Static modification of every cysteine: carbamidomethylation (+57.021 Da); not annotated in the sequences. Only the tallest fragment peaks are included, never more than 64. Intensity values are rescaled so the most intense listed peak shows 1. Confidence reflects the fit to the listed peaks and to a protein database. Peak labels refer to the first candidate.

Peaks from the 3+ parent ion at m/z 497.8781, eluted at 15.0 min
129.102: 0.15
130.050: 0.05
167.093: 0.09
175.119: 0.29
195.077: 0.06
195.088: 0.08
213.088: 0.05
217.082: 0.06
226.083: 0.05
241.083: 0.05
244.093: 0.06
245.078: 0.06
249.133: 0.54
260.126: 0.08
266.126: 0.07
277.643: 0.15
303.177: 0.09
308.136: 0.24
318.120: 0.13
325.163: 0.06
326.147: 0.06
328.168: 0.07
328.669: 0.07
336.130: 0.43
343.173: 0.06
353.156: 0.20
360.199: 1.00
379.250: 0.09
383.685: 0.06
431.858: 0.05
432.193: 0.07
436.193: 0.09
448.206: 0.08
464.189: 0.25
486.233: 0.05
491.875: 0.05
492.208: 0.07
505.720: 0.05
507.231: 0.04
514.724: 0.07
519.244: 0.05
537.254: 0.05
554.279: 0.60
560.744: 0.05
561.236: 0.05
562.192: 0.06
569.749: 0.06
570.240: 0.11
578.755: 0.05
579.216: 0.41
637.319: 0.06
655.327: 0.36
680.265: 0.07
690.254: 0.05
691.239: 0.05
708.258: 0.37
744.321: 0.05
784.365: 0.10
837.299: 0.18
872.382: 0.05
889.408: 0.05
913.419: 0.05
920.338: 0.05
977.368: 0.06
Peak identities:
- y1 +R, 175.12
- y2 +Q, 303.18
- y3 +G, 360.20
- y4++ +H, 249.13
- y5 +G, 554.28
- y5++, 277.64
- y6 +T, 655.33
- y6++, 328.17
- y7 +E, 784.37
- y8 +E, 913.42
- y9++ +D, 514.72
- y10++ +Q, 578.76
- y11+++ +H, 431.86
- b3 +[Gln->pyro-Glu]-QSH, 336.13
- b4 +Q, 464.19
- b5 +D, 579.22
- b6 +E, 708.26
- b7 +E, 837.30
- y3-NH3, 343.17
- y5-NH3, 537.25
- y6-H2O, 637.32
- y7-H2O++, 383.69
- y8-H2O++, 448.21
- y9-H2O++, 505.72
- y10-H2O++, 569.75
- y10-NH3++, 570.24
- b3-H2O, 318.12
- b5-NH3, 562.19
- b6-H2O, 690.25
- b6-NH3, 691.24
- b8-H2O, 920.34
- b9-H2O, 977.37
- a3, 308.14
- a4, 436.19
- a6, 680.27
- prec-H2O+++, 491.88
- prec-NH3+++, 492.21
- internal-GH-CO, 167.09
- internal-GH, 195.09
- internal-DE-CO, 217.08
- internal-QD, 244.09
- internal-DE, 245.08
- internal-HQ, 266.13
- internal-SHQ, 353.16
- y11+++ 13C, 432.19
Call: [Gln->pyro-Glu]-QSHQDEETGHGQR
Certainty: 99%
Alternatives: -
PTMs: cyclisation to pyroglutamate on the N-terminus
Error: -0.7 ppm
Cleavages seen: 11 of 12
Species: Homo sapiens
Order not fixed by the main ion series: Q1-S2

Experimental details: This sample is of Homo sapiens origin. Experimental condition: clinical group: histologically normal; time: fetal; material: heart; extract: basic reversed-phase peptide fractionation; method: basic reversed-phase fractionation, LTQ Orbitrap Elite; fraction: 19. Peptides were produced with trypsin as the protease. MS2 fragmentation method: HCD.